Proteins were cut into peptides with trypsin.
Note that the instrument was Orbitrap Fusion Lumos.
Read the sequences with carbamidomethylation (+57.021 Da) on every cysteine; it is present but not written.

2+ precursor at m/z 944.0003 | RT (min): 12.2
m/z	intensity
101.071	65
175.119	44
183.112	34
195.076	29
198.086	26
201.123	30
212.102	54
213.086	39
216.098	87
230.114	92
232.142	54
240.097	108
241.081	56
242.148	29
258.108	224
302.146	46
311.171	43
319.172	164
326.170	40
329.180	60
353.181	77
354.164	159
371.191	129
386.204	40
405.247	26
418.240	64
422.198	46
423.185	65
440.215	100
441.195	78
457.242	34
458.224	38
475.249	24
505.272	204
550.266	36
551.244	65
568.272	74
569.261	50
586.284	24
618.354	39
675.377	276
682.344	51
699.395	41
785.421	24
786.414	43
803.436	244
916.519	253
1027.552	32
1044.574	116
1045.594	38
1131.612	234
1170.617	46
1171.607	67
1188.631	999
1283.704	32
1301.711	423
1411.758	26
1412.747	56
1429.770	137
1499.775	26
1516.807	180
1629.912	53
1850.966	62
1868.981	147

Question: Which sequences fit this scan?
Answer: QELSQLGSQLQGLSVSGR, near certain, 99%

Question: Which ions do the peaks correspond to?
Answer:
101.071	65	a1
175.119	44	y1
183.112	34	internal LS-18
195.076	29	none
198.086	26	internal SQ-18
201.123	30	internal LS
212.102	54	none
213.086	39	none
216.098	87	internal SQ
230.114	92	a2
232.142	54	y2
240.097	108	b2-18
241.081	56	b2-17
242.148	29	internal QL
258.108	224	b2
302.146	46	y3-17
311.171	43	internal LSQ-18
319.172	164	y3
326.170	40	none
329.180	60	internal LSQ
353.181	77	b3-18
354.164	159	b3-17
371.191	129	b3
386.204	40	internal SQLG
405.247	26	none
418.240	64	y4
422.198	46	none
423.185	65	none
440.215	100	b4-18
441.195	78	b4-17
457.242	34	internal SQLQ
458.224	38	b4
475.249	24	none
505.272	204	y5
550.266	36	none
551.244	65	none
568.272	74	b5-18
569.261	50	b5-17
586.284	24	b5
618.354	39	y6
675.377	276	y7
682.344	51	b6-17
699.395	41	none
785.421	24	y8-18
786.414	43	y8-17
803.436	244	y8
916.519	253	y9
1027.552	32	y10-17
1044.574	116	y10
1045.594	38	none
1131.612	234	y11
1170.617	46	y12-18
1171.607	67	y12-17
1188.631	999	y12
1283.704	32	y13-18
1301.711	423	y13
1411.758	26	y14-18
1412.747	56	y14-17
1429.770	137	y14
1499.775	26	y15-17
1516.807	180	y15
1629.912	53	none
1850.966	62	none
1868.981	147	none

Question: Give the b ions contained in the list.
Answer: b2, b3, b4 and b5.

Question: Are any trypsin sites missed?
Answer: It has none.